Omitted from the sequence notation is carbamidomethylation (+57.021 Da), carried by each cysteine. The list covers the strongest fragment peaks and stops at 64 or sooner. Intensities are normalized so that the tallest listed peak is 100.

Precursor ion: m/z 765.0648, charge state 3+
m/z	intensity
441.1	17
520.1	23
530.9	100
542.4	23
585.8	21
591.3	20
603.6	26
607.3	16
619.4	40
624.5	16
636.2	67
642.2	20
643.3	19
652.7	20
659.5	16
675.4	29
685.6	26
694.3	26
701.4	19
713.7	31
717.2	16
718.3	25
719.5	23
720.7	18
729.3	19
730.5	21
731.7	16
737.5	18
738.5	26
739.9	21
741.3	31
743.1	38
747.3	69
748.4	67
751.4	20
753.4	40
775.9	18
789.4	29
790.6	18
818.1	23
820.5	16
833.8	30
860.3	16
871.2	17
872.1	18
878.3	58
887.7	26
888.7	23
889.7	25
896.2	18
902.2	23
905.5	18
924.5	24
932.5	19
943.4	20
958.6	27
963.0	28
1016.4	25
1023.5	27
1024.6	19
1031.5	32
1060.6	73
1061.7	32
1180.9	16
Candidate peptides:
* SLMSSTMSVVPIPGLDFGVDLK	0.65
Annotated peaks:
1060.6: y10
530.9: y10++
636.2: y12++
607.3: b6
738.5: b7
924.5: b9
1023.5: b10
694.3: b14++
685.6: y13++ or b14-H2O++
1024.6: b10 iso1
1061.7: y10 iso1

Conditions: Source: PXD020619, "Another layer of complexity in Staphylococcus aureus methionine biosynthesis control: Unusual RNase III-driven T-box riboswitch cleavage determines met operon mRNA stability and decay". Origin (species): Staphylococcus aureus subsp. aureus str. Newman. Experimental condition: strain: Newman; material: cells; medium: chemically defined medium without methionine; treatment: methionine addition after methionine deprivation; dose: 10 mM methionine; time: 240 min after methionine addition; method: Orbitrap Elite, label-free. The proteins had been digested by trypsin. Fragmented by CID. Fragment tolerance: 0.5 m/z.